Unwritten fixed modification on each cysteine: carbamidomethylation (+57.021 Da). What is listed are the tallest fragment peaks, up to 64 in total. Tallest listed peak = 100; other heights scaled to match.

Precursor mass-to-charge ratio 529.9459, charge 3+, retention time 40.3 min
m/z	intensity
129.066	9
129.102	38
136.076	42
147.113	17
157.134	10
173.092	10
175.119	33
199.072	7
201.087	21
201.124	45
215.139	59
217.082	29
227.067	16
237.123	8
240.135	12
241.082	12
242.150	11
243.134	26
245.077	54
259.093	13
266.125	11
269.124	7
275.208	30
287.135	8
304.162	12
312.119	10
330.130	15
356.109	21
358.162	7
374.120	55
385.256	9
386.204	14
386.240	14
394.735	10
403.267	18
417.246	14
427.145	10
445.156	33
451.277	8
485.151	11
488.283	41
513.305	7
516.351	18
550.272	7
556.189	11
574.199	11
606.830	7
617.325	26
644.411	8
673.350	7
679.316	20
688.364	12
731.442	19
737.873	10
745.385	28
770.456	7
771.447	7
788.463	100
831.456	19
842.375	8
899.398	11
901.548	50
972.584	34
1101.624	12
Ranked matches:
  IEDEQ[Deamidated]ALGSQLQKK, 99%
Elemental formula: C67H114N18O26
Calculated mass: 1586.8152 Da
Error: +0.4 ppm
Cleavages seen: 13 of 13
From protein: Myosin-7 (MYH7, P12883)
Position in protein: 1094-1107
Organism: Homo sapiens
Precursor neutral mass: 1586.816 Da
Stretches of unproven order: none
Explained peaks: 129.102: y1-H2O, 147.113: y1, 215.139: a2, 242.150: internal-ALG, 243.134: b2, 275.208: y2, 312.119: internal-EQ[Deamidated]A-H2O, 330.130: internal-EQ[Deamidated]A, 356.109: internal-EDE-H2O, 358.162: b3, 374.120: internal-EDE, 385.256: y3-H2O, 386.204: internal-LGSQ, 386.240: y3-NH3, 394.735: y7++, 403.267: y3, 445.156: internal-DEQ[Deamidated]A, 451.277: y8++, 516.351: y4, 606.830: y11-H2O++, 644.411: y5, 673.350: y12++, 731.442: y6, 737.873: y13++, 770.456: y7-H2O, 788.463: y7, 901.548: y8, 972.584: y9, 1101.624: y10

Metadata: The sample was prepared from Homo sapiens. Experimental condition: clinical group: histologically normal; time: fetal; material: heart; extract: basic reversed-phase peptide fractionation; method: basic reversed-phase fractionation, LTQ Orbitrap Elite; fraction: 05. Protease for the digest: trypsin. Fragmentation technique: HCD.